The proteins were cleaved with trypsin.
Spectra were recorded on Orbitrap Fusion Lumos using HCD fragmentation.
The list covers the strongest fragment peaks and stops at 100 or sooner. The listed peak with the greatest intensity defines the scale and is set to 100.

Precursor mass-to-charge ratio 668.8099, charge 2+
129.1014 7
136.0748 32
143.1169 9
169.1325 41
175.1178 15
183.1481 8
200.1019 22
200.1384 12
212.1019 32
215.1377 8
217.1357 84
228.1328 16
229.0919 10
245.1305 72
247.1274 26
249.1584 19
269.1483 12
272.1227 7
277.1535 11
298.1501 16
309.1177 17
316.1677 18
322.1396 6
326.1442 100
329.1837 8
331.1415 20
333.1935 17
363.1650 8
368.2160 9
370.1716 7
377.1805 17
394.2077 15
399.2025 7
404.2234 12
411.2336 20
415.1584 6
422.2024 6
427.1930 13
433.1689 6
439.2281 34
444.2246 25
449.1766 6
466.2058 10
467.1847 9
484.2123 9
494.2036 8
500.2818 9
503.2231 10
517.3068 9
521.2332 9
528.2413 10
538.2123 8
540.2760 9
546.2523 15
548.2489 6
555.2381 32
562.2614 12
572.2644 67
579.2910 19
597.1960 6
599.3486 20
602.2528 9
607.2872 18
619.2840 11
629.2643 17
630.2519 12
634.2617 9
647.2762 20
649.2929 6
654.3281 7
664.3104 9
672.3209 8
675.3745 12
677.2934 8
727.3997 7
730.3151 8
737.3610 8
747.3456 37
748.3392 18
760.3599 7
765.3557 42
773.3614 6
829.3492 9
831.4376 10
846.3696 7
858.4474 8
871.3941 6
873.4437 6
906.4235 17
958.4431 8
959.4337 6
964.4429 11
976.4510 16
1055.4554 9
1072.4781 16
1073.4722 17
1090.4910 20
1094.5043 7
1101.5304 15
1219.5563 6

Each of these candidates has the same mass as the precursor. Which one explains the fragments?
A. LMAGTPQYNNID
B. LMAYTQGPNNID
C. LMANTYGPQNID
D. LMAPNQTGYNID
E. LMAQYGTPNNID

The answer is LMAQYGTPNNID, option E. b and y ions matched in the spectrum: 6 for A, 7 for B, 5 for C, 5 for D and 10 for E.

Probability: 0.99
Matched peaks:
immonium Y: 136.07
a2: 217.14
b2: 245.13
y2: 247.13
b3: 316.17
internal-YGT: 322.14
internal-PNN: 326.14
internal-MAQ: 331.14
internal-AQY: 363.17
internal-GTPN: 370.17
internal-TPNN: 427.19
internal-PNNI: 439.23
b4: 444.22
internal-MAQY: 494.20
y5-NH3: 555.24
y5: 572.26
a5: 579.29
b5: 607.29
b6-NH3: 647.28
b6: 664.31
a7: 737.36
b7-H2O: 747.35
b7: 765.36
b9-H2O: 958.44
b9: 976.45
b10-H2O: 1072.48
b10-NH3: 1073.47
b10: 1090.49